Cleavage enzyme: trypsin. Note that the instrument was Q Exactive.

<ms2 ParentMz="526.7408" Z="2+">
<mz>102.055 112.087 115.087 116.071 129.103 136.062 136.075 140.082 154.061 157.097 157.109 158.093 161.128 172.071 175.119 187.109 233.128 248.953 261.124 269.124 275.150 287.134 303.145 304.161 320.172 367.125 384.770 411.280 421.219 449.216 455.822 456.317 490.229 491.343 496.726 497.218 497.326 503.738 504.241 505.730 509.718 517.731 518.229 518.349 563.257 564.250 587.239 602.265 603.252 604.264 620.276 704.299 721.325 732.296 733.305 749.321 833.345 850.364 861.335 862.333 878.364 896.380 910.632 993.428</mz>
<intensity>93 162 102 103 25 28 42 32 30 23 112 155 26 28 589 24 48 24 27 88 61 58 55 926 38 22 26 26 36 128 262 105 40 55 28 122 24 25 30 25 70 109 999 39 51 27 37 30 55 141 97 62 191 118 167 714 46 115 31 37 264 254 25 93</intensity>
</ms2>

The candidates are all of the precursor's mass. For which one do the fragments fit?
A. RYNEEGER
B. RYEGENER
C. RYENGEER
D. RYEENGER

Selected: C, RYENGEER. Tally of matched b and y ions: 9 for A, 9 for B, 12 for C and 9 for D.

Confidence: 0.99
Ions assigned:
- 175.119: y1 +R
- 304.161: y2 +E
- 490.229: y4 +GE
- 604.264: y5 +N
- 733.305: y6 +E
- 896.380: y7 +Y
- 320.172: b2 +RY
- 449.216: b3 +E
- 563.257: b4 +N
- 620.276: b5 +G
- 749.321: b6 +E
- 878.364: b7 +E
- 157.109: y1-H2O
- 158.093: y1-NH3
- 287.134: y2-NH3
- 587.239: y5-NH3
- 303.145: b2-NH3
- 602.265: b5-H2O
- 603.252: b5-NH3
- 732.296: b6-NH3
- 861.335: b7-NH3
- 421.219: a3
- 721.325: a6
- 850.364: a7
- 517.731: precursor-H2O++
- 518.229: precursor-NH3++
- 172.071: internal-NG
- 102.055: imm(E)
- 112.087: imm(R-NH3)
- 136.075: imm(Y)